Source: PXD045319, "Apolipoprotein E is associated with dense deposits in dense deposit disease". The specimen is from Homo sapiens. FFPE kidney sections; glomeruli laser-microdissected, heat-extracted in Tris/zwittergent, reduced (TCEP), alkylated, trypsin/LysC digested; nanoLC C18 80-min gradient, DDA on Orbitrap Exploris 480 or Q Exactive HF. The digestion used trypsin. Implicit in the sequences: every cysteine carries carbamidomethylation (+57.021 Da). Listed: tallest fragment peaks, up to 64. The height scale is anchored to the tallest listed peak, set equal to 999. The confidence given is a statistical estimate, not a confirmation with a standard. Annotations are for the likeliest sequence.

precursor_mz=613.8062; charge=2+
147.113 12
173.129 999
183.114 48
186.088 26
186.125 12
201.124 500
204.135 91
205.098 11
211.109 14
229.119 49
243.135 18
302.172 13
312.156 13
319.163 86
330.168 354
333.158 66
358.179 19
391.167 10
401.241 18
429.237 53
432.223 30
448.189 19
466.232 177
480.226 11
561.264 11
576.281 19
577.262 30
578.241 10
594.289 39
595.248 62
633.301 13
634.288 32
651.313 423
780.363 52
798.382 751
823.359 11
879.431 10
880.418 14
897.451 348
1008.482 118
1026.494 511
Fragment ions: y1 at 147.113, y2 at 204.135, y3 at 319.163, y4 at 466.232, y5 at 594.289, y6 at 651.313, y7 at 798.382, y8 at 897.451, y9 at 1026.494, b2 at 201.124, b3 at 330.168, b4 at 429.237, y2-H2O at 186.125, y5-NH3 at 577.262, y6-NH3 at 634.288, y8-NH3 at 880.418, y9-H2O at 1008.482, b2-H2O at 183.114, b3-H2O at 312.156, a2 at 173.129, a3 at 302.172, a4 at 401.241, internal-GQ at 186.088, internal-FG at 205.098, internal-EV-H2O at 211.109, internal-EV at 229.119, internal-IE at 243.135, internal-FGQ at 333.158, internal-VFGQ at 432.223, internal-FGQF at 480.226
Ranking:
* SIEVFGQFN[Deamidated]GK, 99%
PTMs: deamidation on N9
Formula: C56H83N13O18
Precursor mass error: -0.0 ppm
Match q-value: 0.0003
Source protein: Complement component C9 (C9, P02748)
Position in protein: 66-76
Protein's organism: Homo sapiens